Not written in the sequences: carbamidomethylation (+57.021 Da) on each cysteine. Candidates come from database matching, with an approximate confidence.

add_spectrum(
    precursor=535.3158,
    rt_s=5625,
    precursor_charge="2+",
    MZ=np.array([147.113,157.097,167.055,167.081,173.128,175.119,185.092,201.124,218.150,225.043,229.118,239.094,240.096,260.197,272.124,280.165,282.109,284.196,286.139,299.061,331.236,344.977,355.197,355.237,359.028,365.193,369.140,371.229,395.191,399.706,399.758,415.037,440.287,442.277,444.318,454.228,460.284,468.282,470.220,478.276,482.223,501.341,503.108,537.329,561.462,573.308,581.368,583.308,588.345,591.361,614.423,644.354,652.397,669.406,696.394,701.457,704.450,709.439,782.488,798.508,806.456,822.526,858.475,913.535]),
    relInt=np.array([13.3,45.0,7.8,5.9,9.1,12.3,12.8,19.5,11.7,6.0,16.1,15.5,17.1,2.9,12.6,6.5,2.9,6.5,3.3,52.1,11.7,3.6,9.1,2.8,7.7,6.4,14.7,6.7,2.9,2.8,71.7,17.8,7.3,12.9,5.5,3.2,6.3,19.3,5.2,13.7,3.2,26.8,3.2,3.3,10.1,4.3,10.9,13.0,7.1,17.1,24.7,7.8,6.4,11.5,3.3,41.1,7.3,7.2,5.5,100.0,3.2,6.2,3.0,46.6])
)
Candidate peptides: {"[Carbamyl]-IDPSLGIIAK": "high"}
PTMs: carbamylation on the N-terminus | Molecular formula: C48H84N12O15 | Calculated mass: 1068.6179 Da | Mass error: -0.8 ppm | Share of listed intensity explained: 57% | Bond coverage: 9 of 9 | Protein: Carnitine O-palmitoyltransferase 1, liver isoform (CPT1A, P50416) | Position in protein: 77-86 | Organism: Homo sapiens | Measured neutral mass: 1068.617 Da
Matched peaks: 147.113: y1, 157.097: b1, 167.081: internal PS-H2O, 185.092: internal PS, 201.124: y2-NH3, 218.150: y2, 272.124: b2, 284.196: internal LGI, 331.236: y3, 355.197: internal PSLG, 371.229: internal SLGI, 399.758: y8 2+, 444.318: y4, 468.282: internal PSLGI, 501.341: y5, 581.368: internal PSLGII, 614.423: y6, 701.457: y7, 798.508: y8, 913.535: y9

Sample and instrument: The biological material was derived from Homo sapiens. Sample conditions: strain: NB4; material: cells; medium: RPMI-1640; method: label-free nanoLC-MS/MS, Q Exactive, Top10 HCD. The sample was digested using trypsin. The technique used to fragment the peptides was HCD.